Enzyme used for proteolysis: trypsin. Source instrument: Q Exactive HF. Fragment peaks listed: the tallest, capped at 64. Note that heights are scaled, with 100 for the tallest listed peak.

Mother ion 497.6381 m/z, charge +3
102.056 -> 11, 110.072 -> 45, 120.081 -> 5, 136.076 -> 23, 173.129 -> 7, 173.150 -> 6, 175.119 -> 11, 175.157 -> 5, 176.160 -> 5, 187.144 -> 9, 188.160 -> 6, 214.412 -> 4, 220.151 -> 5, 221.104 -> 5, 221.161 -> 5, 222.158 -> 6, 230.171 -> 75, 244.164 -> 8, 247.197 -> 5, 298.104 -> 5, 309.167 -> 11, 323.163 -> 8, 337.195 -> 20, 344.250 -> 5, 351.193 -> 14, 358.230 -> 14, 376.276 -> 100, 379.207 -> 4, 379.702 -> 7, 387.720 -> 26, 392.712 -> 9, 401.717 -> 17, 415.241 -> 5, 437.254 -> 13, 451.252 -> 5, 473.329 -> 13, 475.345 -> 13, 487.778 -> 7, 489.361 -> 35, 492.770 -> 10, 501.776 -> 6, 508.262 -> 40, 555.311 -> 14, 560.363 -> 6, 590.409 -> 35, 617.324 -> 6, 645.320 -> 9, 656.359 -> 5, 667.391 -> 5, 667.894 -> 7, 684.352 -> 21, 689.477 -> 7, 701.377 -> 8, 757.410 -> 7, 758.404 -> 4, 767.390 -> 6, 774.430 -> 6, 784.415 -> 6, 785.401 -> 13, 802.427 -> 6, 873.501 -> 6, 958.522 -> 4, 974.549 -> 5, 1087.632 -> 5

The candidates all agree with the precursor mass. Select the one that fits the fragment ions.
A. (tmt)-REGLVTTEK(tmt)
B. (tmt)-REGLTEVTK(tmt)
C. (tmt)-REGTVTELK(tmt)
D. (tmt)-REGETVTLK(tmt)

D = (tmt)-REGETVTLK(tmt). Number of matched b and y ions: 1 for A, 1 for B, 6 for C and 10 for D.

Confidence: 99%
Fragment assignments: 102.056 = E immonium; 230.171 = cleaved tag; 351.193 = b4++; 376.276 = y1; 392.712 = b5-H2O++; 401.717 = b5++; 451.252 = b6++; 489.361 = y2; 492.770 = b7-H2O++; 501.776 = b7++; 555.311 = b3-NH3; 590.409 = y3; 684.352 = b4-NH3; 689.477 = y4; 701.377 = b4; 774.430 = a5; 784.415 = b5-H2O; 785.401 = b5-NH3; 802.427 = b5